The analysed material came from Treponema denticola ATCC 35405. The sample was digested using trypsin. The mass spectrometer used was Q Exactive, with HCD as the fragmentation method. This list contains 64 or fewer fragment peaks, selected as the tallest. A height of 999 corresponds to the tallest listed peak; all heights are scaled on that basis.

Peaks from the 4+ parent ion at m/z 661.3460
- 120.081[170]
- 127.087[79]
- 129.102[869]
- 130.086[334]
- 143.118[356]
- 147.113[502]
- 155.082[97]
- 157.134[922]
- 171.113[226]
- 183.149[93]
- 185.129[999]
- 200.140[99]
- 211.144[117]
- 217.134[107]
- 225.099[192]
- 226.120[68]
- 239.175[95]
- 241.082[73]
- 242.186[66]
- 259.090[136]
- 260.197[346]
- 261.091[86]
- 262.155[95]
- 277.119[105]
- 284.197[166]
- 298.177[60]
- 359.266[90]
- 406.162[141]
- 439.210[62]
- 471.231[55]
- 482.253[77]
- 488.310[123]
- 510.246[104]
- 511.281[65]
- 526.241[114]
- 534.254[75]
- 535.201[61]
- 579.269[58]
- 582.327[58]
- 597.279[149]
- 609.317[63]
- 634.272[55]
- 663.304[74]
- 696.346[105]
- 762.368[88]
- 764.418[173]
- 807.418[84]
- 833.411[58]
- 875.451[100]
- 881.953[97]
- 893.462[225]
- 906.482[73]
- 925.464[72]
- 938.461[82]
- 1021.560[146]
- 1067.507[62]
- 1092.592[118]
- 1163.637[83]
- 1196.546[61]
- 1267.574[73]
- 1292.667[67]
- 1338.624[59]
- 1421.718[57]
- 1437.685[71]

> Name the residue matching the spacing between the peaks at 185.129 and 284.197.
That is a gap of 99.068, so it matches valine (V) (residue mass 99.068).

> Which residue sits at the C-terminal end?
Lysine, K.

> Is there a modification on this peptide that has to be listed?
Negative.

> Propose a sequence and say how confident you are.
LAVAGPFHSPLMEEAAKEFEEVLK
Probability: 0.99
Not ruled out: nothing close

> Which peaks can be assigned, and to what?
- 147.113: y1
- 260.197: y2
- 359.266: y3
- 488.310: y4
- 764.418: y6
- 893.462: y7
- 1021.560: y8
- 511.281: y8++
- 1092.592: y9
- 1163.637: y10
- 582.327: y10++
- 1292.667: y11
- 1421.718: y12
- 881.953: y15++
- 925.464: y16++
- 185.129: b2
- 284.197: b3
- 875.451: b17++
- 129.102: y1-H2O
- 130.086: y1-NH3
- 242.186: y2-H2O
- 157.134: a2
- 127.087: int GP-CO
- 143.118: int AV-CO
- 155.082: int GP
- 171.113: int AV
- 183.149: int PL-CO
- 200.140: int AK
- 211.144: int PL
- 225.099: int HS
- 226.120: int AGP
- 261.091: int ME
- 277.119: int EF
- 298.177: int SPL
- 406.162: int EFE
- 439.210: int GPFH
- 471.231: int PLME
- 534.254: int KEFE
- 535.201: int EFEE
- 120.081: imm. F

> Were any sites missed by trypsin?
1 skipped, after K17.

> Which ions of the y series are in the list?
y1, y2, y3, y4, y6, y7, y8, y9, y10, y11, y12, y15 and y16.